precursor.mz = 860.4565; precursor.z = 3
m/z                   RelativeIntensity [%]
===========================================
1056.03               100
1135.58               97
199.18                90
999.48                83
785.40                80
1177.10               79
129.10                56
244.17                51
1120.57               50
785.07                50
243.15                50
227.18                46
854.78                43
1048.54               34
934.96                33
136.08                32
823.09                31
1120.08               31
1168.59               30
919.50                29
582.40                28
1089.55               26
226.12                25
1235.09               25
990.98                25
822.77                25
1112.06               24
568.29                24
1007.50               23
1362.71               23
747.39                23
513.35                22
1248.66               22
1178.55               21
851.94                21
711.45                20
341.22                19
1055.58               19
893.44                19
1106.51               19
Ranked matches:
1) IINKLENTQYNISENYERLPK (99%)
Modifications: none; Molecular formula: C114H183N31O37; Calculated monoisotopic mass: 2578.3391 Da; Precursor error: +3.3 ppm; Matched intensity: 84%; Backbone bonds with an ion: 14 of 20; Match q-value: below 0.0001; Protein: Ferrous iron transport protein B (feoB, Q6LZJ7); Order taken from the database: N7-Y10, N15-E17, P20-K21
Fragment assignments: y2 (244.17), y4 (513.35), y7 (919.50), y8 (1048.54), y9 (1135.58), y9++ (568.29), y10 (1248.66), y11 (1362.71), y15++ (934.96), y16++ (999.48), y17++ (1056.03), y18++ (1120.08), y19++ (1177.10), y19+++ (785.07), y20+++ (822.77), b2 (227.18), b3 (341.22), b5 (582.40), b6 (711.45), b18++ (1112.06), b19++ (1168.59), y1-H2O (129.10), y16-NH3++ (990.98), a2 (199.18), p-NH3+++ (854.78), internal-NK (243.15), immonium Y (136.08), y19+++ isotope (785.40), y18++ isotope (1120.57)

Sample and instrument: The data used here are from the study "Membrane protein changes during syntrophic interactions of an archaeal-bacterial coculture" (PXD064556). Species listed for the study: Nitratidesulfovibrio vulgaris str. Hildenborough and Methanococcus maripaludis S2. Experimental condition: treatment: monoculture; material: whole cells; medium: CCMA medium, anaerobic, 37 °C; time: stationary phase. Proteolysis was carried out with trypsin. These are HCD spectra acquired on Orbitrap Exploris 480.